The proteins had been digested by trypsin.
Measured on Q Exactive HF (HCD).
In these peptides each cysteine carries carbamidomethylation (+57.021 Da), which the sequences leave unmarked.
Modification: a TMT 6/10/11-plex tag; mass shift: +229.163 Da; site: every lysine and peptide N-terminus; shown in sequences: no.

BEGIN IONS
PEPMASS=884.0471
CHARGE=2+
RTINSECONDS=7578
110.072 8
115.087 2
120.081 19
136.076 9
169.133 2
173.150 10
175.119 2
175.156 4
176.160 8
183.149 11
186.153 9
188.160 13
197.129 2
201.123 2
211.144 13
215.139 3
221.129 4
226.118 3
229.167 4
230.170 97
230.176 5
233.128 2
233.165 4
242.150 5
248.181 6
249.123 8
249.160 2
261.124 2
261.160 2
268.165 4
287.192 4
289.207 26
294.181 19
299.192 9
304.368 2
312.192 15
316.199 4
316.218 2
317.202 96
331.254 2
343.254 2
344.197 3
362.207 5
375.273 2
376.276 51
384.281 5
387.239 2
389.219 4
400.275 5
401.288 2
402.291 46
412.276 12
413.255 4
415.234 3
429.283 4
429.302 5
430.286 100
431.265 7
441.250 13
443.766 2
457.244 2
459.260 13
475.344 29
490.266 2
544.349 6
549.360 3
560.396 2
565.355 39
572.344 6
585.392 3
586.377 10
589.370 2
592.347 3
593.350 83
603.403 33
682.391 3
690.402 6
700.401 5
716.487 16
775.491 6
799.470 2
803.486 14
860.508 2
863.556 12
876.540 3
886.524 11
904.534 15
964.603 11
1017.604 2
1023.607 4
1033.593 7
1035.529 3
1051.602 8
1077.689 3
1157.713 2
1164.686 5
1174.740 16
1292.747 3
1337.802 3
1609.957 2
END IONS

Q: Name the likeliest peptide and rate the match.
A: SLYPLTFIQVK (confidence 0.99)

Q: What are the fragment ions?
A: imm F 120.081 | imm Y 136.076 | int. PL-CO 183.149 | int. LT-H2O 197.129 | int. PL 211.144 | int. LT 215.139 | int. TF-CO 221.129 | whole tag 230.170 | int. YP-CO 233.128 | int. FI-CO 233.165 | int. IQ 242.150 | int. TF 249.123 | int. YP 261.124 | int. FI 261.160 | a1 289.207 | int. PLT-H2O 294.181 | int. PLT 312.192 | b1 317.202 | int. LTF-H2O 344.197 | int. LTF 362.207 | y1 376.276 | int. FIQ 389.219 | a2 402.291 | b2-H2O 412.276 | b2 430.286 | int. PLTF 459.260 | y2 475.344 | int. TFIQ 490.266 | a3 565.355 | int. PLTFI 572.344 | y3-H2O 585.392 | y3-NH3 586.377 | b3 593.350 | y3 603.403 | b4 690.402 | int. PLTFIQ 700.401 | y4 716.487 | a5 775.491 | b5 803.486 | y5 863.556 | a6 876.540 | b6-H2O 886.524 | b6 904.534 | y6 964.603 | a7 1023.607 | b7-H2O 1033.593 | b7 1051.602 | y7 1077.689 | y8-NH3 1157.713 | b8 1164.686 | y8 1174.740 | b9 1292.747 | y9 1337.802

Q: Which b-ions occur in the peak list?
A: b1, b2, b3, b4, b5, b6, b7, b8 and b9.

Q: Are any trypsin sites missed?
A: Missed sites: 0.

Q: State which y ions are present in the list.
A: y1, y2, y3, y4, y5, y6, y7, y8 and y9.